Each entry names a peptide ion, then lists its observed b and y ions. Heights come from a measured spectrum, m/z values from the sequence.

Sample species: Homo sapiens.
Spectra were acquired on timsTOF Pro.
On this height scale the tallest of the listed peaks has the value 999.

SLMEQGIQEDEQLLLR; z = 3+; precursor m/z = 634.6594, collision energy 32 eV
288.203	567	y2
401.287	286	y3
514.371	416	y4
589.265	502	b5
642.430	999	y5
646.286	589	b6
657.357	918	y11++
759.371	324	b7
771.472	642	y6
886.499	410	y7
1015.542	535	y8
1016.472	243	b9
1143.600	443	y9
1256.684	410	y10

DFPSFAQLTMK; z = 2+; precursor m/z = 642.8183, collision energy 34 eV
263.103	972	b2
278.153	799	y2
379.201	999	y3
492.285	681	y4
620.344	681	y5
691.381	608	y6
838.449	599	y7
925.481	618	y8
1022.534	699	y9

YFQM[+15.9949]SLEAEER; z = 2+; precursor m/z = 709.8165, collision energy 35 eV
439.198	523	b3
504.241	584	y4
586.233	632	b4
633.284	939	y5
673.265	470	b5
746.368	656	y6
833.400	999	y7
980.435	379	y8
1108.494	470	y9

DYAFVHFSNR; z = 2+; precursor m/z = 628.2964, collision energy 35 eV
279.098	469	b2
350.135	367	b3
376.194	937	y3
497.203	361	b4
523.262	536	y4
660.321	999	y5
733.330	446	b6
759.390	350	y6
906.458	514	y7
977.495	531	y8

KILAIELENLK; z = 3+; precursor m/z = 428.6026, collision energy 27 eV
260.197	312	y2
374.240	354	y3
426.307	432	b4
429.750	999	y7++
503.282	602	y4
539.392	64	b5
616.366	439	y5
668.434	262	b6
745.409	843	y6

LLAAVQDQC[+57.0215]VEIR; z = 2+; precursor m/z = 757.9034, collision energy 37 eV
288.203	960	y2
298.213	852	b3
369.250	999	b4
417.246	472	y3
468.318	534	b5
516.314	573	y4
596.377	759	b6
676.345	225	y5
711.404	287	b7
804.403	496	y6
919.430	643	y7
1047.489	449	y8
1098.561	612	b10
1146.557	147	y9
1217.594	465	y10
1288.631	589	y11

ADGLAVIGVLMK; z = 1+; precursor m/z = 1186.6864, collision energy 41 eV
547.327	458	y5
796.456	496	b9
830.517	259	y8
909.540	999	b10
1000.622	427	y10
1115.649	336	y11

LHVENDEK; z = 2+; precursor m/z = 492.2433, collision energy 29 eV
479.261	958	b4
505.225	999	y4
634.268	552	y5
733.336	94	y6
837.374	895	b7
870.395	822	y7

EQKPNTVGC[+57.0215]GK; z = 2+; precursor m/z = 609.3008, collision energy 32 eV
386.203	753	b3
421.186	999	y4
520.255	824	y5
621.302	856	y6
735.345	516	y7
832.398	880	y8
960.493	349	y9

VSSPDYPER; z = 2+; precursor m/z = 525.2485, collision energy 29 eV
401.214	503	y3
486.219	433	b5
564.278	992	y4
679.305	363	y5
776.357	999	y6
863.389	650	y7
950.421	845	y8

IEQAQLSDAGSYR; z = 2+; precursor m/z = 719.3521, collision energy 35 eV
338.182	611	y2
371.193	547	b3
442.230	721	b4
482.236	999	y4
553.273	151	y5
570.288	817	b5
668.300	690	y6
683.372	547	b6
755.332	642	y7
868.416	404	y8
885.431	706	b8
996.474	87	y9
1067.512	611	y10
1100.522	452	b11
1195.570	389	y11

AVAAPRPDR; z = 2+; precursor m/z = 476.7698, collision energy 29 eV
387.199	769	y3
543.300	200	y4
566.341	629	b6
640.353	250	y5
711.390	999	y6
778.421	410	b8
782.427	609	y7